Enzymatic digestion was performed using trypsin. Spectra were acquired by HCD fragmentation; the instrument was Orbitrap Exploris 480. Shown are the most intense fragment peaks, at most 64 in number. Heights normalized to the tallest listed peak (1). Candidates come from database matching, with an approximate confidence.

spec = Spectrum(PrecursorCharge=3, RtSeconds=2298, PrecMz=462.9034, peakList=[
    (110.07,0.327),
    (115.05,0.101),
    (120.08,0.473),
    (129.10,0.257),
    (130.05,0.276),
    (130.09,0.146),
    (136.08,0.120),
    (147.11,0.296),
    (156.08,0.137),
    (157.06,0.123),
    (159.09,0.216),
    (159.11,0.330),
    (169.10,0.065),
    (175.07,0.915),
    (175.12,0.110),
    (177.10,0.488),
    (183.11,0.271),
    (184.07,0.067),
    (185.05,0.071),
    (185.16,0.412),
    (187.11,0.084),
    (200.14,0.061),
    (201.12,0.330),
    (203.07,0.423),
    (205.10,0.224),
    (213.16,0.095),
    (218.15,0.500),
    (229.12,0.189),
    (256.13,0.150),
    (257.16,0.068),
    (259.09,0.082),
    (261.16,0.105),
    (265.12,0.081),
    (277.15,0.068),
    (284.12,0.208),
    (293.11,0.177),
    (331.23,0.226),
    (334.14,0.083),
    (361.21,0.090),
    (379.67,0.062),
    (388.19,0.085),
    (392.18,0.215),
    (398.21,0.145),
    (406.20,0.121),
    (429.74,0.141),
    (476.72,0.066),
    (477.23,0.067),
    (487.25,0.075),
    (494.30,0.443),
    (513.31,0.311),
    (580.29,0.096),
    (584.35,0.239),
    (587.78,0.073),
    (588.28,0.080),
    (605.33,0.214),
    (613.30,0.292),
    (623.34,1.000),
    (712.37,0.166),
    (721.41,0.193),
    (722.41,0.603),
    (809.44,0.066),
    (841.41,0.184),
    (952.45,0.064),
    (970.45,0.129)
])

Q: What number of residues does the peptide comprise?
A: Its length is 12 residues.

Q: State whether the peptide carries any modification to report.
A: The answer is no.

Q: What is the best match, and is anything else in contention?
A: VLGFEEVSQHNK
Probability correct: 99%

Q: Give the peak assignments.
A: 147.11 (y1); 261.16 (y2); 398.21 (y3); 613.30 (y5); 712.37 (y6); 841.41 (y7); 970.45 (y8); 587.78 (y10 2+); 213.16 (b2); 129.10 (y1-H2O); 130.09 (y1-NH3); 952.45 (y8-H2O); 476.72 (y8-H2O 2+); 185.16 (a2); 334.14 (internal GFE); 110.07 (immonium H); 120.08 (immonium F); 477.23 (y8-H2O 2+ 13C); 588.28 (y10 2+ 13C)

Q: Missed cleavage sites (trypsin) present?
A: None.

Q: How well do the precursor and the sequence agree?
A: Calculated m/z 462.9053 implies an error of -4.0 ppm.

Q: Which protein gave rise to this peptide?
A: Cytochrome b5 heme-binding domain-containing protein (HID58_087622, A0ABQ7XWC2, Brassica napus), residues 680 to 691 (shared; other genes: 8).

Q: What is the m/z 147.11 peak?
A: Peak at m/z 147.11, assigned y1: the last residue (K), charge 1+.